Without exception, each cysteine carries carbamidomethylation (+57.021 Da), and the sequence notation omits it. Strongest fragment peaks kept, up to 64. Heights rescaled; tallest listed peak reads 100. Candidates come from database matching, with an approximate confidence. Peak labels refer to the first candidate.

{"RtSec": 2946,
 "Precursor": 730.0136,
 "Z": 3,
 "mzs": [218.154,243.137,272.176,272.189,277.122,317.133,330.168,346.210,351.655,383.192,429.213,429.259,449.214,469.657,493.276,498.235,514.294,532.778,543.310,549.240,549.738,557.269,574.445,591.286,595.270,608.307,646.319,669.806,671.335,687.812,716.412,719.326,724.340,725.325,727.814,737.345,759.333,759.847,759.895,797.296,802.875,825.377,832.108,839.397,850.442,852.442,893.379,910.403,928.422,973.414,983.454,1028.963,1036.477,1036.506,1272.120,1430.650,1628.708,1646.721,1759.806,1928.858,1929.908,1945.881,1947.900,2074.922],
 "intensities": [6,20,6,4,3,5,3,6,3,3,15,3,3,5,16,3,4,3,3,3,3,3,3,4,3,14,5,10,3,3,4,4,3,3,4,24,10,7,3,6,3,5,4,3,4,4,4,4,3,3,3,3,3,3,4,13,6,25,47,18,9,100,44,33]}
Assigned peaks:
b2: 243.137
y3: 346.210
b3: 429.213
y4: 493.276
b5: 671.335
b12++: 719.326
precursor-NH3+++: 724.340
y13++: 759.333
y17-H2O++: 1028.963
y14-H2O: 1628.708
y14: 1646.721
y15: 1759.806
y16-NH3: 1928.858
y16: 1945.881
y17: 2074.922
Putative IDs:
1) IEWLEAH[+15.9949]QDADLEEFQAK [very weak]
Neutral mass: 2187.019 Da

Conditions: Sample details: extract: PBS wash with protease inhibitors. The peptides result from digestion with trypsin. Analysis was carried out on timsTOF Pro.